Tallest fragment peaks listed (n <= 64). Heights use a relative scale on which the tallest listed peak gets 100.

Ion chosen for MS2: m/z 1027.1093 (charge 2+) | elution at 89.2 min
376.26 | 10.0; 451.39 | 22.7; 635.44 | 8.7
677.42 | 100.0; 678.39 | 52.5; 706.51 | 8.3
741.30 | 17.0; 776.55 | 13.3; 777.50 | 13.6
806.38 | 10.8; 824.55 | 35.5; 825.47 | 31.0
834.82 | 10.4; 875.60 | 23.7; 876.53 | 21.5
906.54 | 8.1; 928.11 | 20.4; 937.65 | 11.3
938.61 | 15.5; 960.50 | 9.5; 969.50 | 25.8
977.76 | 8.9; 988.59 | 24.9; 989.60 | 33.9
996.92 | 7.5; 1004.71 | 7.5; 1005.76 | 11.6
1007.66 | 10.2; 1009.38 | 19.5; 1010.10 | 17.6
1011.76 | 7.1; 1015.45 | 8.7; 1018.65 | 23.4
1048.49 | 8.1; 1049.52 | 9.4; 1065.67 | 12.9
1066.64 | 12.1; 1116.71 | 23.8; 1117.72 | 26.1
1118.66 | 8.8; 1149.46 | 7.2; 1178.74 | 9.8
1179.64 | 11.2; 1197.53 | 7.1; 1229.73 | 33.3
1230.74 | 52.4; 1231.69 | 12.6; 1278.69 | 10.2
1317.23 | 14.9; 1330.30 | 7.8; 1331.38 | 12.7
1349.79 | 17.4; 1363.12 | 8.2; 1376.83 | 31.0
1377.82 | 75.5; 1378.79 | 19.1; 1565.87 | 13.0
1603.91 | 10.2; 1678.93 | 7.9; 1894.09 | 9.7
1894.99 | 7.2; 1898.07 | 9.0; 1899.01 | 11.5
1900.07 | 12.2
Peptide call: [TMTpro]-ALGTEVIQLFPEK[TMTpro] (firm)
Modified residues: a TMTpro tag on the N-terminus and a TMTpro tag on K13; Molecular formula: C83[13C]14H159N17[15N]4O26; Monoisotopic mass: 2052.2116 Da; Precursor mass error: -3.7 ppm; Intensity explained: 35%; Taxon: Homo sapiens; Precursor neutral mass: 2052.204 Da; Residues the ladder does not order: L2-E5, P11-E12
What each peak is:
- b1, 376.26
- y1, 451.39
- y3, 677.42
- y3 M+1, 678.39
- b5, 776.55
- y4, 824.55
- b6, 875.60
- y5, 937.65
- b7, 988.59
- y6, 1065.67
- b8, 1116.71
- y7, 1178.74
- b9, 1229.73
- b10, 1376.83

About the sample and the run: Taxonomy: Homo sapiens. Recorded for this sample: strain: HEK293T; material: cultured cells; extract: AHA-labelled newly synthesized proteins, streptavidin enrichment. Protease used: trypsin. Measured on Orbitrap Fusion Lumos (CID). Fragment m/z values are accurate only to about 0.5.